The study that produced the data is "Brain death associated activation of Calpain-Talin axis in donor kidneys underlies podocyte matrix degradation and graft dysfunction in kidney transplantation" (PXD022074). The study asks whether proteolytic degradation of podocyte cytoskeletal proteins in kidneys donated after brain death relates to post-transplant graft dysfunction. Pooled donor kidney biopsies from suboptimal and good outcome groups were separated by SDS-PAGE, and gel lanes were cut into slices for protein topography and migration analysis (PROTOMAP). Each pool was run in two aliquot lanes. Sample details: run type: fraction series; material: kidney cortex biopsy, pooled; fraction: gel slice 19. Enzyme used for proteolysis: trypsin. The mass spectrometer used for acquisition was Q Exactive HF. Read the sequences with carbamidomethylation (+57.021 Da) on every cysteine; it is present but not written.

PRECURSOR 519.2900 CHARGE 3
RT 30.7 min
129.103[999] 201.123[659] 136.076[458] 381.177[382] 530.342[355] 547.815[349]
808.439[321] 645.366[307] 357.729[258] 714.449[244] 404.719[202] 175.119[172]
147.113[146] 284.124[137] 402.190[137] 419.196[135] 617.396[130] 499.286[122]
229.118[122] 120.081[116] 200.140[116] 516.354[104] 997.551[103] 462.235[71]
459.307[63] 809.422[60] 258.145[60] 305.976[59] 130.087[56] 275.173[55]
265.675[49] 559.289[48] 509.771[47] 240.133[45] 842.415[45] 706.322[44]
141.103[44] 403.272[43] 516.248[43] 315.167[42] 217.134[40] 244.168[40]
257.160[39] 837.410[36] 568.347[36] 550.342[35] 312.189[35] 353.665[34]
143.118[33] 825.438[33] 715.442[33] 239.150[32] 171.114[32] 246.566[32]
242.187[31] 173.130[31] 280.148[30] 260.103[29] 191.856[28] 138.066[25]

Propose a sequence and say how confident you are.
AKDFPPADPTIKQK (99%)

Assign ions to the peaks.
F immonium at 120.08, y1-H2O at 129.10, y1-NH3 at 130.09, y1 at 147.11, b2 at 200.14, y2-H2O at 257.16, y2-NH3 at 258.15, y2 at 275.17, b5(2+) at 280.15, PAD internal at 284.12, b3 at 315.17, y6(2+) at 357.73, PPAD internal at 381.18, y3 at 403.27, b4 at 462.24, y9(2+) at 499.29, y4 at 516.35, y10(2+) at 547.82, b5 at 559.29, PTIKQ internal at 568.35, y5 at 617.40, y6 at 714.45, b8 at 842.42, y9 at 997.55

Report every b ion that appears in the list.
b2, b3, b4, b5 and b8.

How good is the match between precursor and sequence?
Computed m/z 519.2875, giving +4.9 ppm error.